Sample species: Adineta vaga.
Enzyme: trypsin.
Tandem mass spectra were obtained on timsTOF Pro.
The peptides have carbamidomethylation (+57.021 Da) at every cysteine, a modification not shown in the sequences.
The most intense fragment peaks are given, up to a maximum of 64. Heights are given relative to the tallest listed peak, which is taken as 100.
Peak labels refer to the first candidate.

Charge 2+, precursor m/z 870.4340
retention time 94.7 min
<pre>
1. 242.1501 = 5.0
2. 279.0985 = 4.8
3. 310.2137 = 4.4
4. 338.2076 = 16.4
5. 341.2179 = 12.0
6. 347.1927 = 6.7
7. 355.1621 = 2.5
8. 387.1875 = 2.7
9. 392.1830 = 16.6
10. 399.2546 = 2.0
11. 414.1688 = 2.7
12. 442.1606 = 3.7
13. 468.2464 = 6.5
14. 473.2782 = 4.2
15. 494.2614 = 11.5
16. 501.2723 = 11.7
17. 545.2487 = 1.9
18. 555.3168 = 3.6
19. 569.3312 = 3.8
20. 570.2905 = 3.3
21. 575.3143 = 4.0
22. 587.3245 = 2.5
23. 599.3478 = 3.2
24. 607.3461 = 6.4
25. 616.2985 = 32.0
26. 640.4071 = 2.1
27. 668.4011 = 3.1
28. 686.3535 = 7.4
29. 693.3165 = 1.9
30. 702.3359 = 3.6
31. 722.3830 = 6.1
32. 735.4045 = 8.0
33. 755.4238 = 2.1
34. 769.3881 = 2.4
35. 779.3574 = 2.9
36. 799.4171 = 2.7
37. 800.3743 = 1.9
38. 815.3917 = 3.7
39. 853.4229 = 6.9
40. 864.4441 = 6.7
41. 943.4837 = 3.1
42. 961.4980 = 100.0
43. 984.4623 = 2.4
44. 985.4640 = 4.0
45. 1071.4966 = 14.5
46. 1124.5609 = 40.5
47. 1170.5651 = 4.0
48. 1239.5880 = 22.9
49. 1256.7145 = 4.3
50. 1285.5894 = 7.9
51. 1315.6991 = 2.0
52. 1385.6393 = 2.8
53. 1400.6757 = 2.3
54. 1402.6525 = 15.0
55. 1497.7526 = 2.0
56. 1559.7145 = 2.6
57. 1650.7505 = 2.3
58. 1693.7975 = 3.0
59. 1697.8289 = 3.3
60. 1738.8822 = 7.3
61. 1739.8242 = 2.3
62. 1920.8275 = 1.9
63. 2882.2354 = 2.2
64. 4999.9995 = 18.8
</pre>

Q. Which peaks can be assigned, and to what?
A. {"279.0985": "YD internal", "310.2137": "a3", "338.2076": "b3", "347.1927": "y3", "355.1621": "PEQ internal", "392.1830": "IYD internal", "442.1606": "YDY internal", "468.2464": "PEQL internal", "473.2782": "a4", "494.2614": "y4", "501.2723": "b4", "607.3461": "y5", "616.2985": "b5", "686.3535": "PEQLFA internal", "693.3165": "y11-NH3^2", "735.4045": "y6", "779.3574": "b6", "864.4441": "y7", "943.4837": "y8-H2O", "961.4980": "y8", "1124.5609": "y9", "1239.5880": "y10", "1385.6393": "y11-NH3", "1402.6525": "y11"}

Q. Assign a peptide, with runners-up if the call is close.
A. [-17.0265]-QLIYDYPEQLFAEK
ID confidence: firm
Looks chimeric with: IQVIDVSMMFSEAIR, charge 2, m/z 869.95; its peaks: b2 242.1501, b3 341.2179, b5 569.3312, y5 575.3143, b6 668.4011, y6 722.3830, y7 853.4229, y8 984.4623, y9 1071.4966, y10 1170.5651, y11 1285.5894, y13 1497.7526